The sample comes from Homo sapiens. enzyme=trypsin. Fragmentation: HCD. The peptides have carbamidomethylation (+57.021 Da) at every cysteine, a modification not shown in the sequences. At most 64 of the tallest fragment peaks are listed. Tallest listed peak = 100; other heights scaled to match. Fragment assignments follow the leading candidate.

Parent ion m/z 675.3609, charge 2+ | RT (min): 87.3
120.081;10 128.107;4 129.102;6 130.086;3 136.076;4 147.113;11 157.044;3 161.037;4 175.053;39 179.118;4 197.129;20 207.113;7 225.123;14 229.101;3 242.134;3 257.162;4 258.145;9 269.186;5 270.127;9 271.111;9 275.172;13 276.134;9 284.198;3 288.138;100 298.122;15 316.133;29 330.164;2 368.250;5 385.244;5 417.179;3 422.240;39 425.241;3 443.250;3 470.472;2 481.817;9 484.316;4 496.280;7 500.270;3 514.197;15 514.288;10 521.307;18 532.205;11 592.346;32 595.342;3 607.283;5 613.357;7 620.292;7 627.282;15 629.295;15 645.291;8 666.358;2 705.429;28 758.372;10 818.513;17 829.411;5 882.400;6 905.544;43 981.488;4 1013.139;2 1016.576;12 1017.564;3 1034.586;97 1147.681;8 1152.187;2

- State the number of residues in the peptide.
  Residues: 11.

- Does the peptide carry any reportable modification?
  Yes, acetylation on the N-terminus.

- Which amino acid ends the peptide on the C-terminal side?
  That is lysine (K).

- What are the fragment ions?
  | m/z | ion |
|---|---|
| 147.113 | y1 |
| 275.172 | y2 |
| 422.240 | y3 |
| 521.307 | y4 |
| 592.346 | y5 |
| 705.429 | y6 |
| 818.513 | y7 |
| 905.544 | y8 |
| 1034.586 | y9 |
| 1147.681 | y10 |
| 316.133 | b2 |
| 532.205 | b4 |
| 645.291 | b5 |
| 758.372 | b6 |
| 829.411 | b7 |
| 129.102 | y1-H2O |
| 130.086 | y1-NH3 |
| 257.162 | y2-H2O |
| 258.145 | y2-NH3 |
| 1016.576 | y9-H2O |
| 1017.564 | y9-NH3 |
| 298.122 | b2-H2O |
| 514.197 | b4-H2O |
| 627.282 | b5-H2O |
| 175.053 | a1 |
| 288.138 | a2 |
| 417.179 | a3 |
| 666.358 | precursor-H2O++ |
| 276.134 | int(FQ) |
| 284.198 | int(IAV) |
| 330.164 | int(IES) |
| 385.244 | int(SLIA) |
| 443.250 | int(IESL) |
| 120.081 | F immonium |

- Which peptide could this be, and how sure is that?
  1. (ac)-CIESLIAVFQK (99%)

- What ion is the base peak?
  It is a2 at m/z 288.138: the first 2 residues (CI), charge 1+, minus CO.